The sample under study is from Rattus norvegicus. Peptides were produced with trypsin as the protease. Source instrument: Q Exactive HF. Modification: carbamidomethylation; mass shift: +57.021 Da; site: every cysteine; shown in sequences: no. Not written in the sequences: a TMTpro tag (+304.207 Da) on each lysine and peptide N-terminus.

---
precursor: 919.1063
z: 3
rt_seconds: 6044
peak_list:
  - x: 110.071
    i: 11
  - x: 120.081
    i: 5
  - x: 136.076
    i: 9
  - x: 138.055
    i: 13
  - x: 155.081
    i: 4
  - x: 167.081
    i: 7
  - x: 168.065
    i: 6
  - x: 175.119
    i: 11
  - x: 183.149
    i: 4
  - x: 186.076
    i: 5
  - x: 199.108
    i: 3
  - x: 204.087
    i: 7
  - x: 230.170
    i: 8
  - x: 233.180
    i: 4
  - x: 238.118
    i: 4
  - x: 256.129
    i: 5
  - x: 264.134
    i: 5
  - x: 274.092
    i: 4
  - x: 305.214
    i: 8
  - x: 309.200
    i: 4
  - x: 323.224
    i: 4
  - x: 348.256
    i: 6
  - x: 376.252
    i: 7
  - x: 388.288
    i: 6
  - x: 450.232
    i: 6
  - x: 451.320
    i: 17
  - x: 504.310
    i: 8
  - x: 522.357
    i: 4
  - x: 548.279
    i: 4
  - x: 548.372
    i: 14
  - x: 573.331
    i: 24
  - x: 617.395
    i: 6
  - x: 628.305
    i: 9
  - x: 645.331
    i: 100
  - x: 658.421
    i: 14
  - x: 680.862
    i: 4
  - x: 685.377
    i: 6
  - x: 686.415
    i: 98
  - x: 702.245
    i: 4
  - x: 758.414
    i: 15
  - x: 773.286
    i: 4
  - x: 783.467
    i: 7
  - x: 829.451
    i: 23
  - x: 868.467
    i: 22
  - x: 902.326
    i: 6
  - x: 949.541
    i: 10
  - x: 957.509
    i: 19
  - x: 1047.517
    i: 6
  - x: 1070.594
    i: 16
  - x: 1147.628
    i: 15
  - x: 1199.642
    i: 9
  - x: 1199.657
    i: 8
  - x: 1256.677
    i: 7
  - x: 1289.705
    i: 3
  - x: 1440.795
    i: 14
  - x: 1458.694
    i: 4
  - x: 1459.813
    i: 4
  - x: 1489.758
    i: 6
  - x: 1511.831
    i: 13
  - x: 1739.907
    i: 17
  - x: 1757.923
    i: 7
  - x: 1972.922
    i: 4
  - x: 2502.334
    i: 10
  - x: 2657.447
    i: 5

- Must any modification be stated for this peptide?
  Yes. Present: phosphorylation on S3 and phosphorylation on S7.

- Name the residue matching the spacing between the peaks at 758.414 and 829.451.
  Here the gap is 71.037, a match for alanine (A) with its residue mass of 71.037.

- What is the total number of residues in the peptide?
  22 amino acid residues.

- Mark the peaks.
  175.119 [y1 +R], 548.279 [y5], 645.331 [y6 +P], 758.414 [y7 +I], 829.451 [y8 +A], 957.509 [y9 +Q], 1070.594 [y10 +L], 1199.642 [y11 +E], 376.252 [b1 +A], 504.310 [b2 +Q], 628.305 [y6-NH3], 573.331 [b3-H3PO4], 686.415 [b4-H3PO4], 783.467 [b5-H3PO4], 1047.517 [b7-H3PO4], 1458.694 [b11-H3PO4], 348.256 [a1], 155.081 [int. PG], 702.245 [int. PPS(+79.97)PEN], 305.214 [intact tag]

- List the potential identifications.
  AQS(+79.97)LPPS(+79.97)PENAELQAIPGSQTR
Posterior probability: 99%
Lower-ranked matches: none close